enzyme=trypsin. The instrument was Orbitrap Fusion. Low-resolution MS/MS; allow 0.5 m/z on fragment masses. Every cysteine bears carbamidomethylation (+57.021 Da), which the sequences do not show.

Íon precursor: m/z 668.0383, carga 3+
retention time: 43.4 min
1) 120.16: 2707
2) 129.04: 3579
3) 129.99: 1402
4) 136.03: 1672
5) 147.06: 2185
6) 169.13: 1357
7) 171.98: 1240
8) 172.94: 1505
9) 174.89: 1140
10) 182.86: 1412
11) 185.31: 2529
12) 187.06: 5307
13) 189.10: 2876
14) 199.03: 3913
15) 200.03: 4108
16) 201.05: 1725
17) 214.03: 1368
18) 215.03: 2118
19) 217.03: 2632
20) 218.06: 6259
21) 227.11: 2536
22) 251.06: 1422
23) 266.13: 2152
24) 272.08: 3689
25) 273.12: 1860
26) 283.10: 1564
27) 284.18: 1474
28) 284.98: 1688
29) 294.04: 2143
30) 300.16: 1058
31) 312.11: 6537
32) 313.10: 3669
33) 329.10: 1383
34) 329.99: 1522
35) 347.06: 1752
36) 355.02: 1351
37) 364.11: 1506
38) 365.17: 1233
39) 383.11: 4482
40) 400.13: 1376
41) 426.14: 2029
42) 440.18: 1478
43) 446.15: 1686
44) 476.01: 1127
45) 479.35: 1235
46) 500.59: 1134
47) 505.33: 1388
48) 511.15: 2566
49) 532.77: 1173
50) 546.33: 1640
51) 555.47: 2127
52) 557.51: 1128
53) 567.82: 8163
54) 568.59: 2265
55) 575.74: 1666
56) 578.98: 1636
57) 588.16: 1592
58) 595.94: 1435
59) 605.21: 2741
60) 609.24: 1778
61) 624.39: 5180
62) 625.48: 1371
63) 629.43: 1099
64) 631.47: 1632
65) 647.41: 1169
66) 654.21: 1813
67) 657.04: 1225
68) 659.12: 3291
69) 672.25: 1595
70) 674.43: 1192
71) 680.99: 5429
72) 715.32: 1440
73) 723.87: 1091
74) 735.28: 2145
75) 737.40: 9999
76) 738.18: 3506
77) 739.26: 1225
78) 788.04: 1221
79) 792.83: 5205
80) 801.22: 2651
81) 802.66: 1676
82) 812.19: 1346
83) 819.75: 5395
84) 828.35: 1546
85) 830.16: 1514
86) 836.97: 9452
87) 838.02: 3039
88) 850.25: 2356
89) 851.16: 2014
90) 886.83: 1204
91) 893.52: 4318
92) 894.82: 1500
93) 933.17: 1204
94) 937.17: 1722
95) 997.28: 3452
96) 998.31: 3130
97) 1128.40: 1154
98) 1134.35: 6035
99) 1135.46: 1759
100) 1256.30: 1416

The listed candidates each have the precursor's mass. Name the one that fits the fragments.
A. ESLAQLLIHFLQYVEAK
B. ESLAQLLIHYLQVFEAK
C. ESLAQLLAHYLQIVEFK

Candidate A, ESLAQLLIHFLQYVEAK.

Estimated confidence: 0.99
Fragment ions: 129.04 -> y1-H2O, 136.03 -> immonium Y, 147.06 -> y1, 199.03 -> b2-H2O, 200.03 -> y2-H2O, 217.03 -> b2, 218.06 -> y2, 312.11 -> b3-H2O, 329.99 -> b3, 347.06 -> y3, 383.11 -> b4-H2O, 446.15 -> y4, 511.15 -> b5-H2O, 567.82 -> y9²⁺, 609.24 -> y5, 624.39 -> y10²⁺, 680.99 -> y11²⁺, 737.40 -> y6 or y12²⁺, 836.97 -> y14²⁺, 850.25 -> y7, 893.52 -> y15²⁺, 937.17 -> y16²⁺, 997.28 -> y8, 1134.35 -> y9, 1135.46 -> y9+i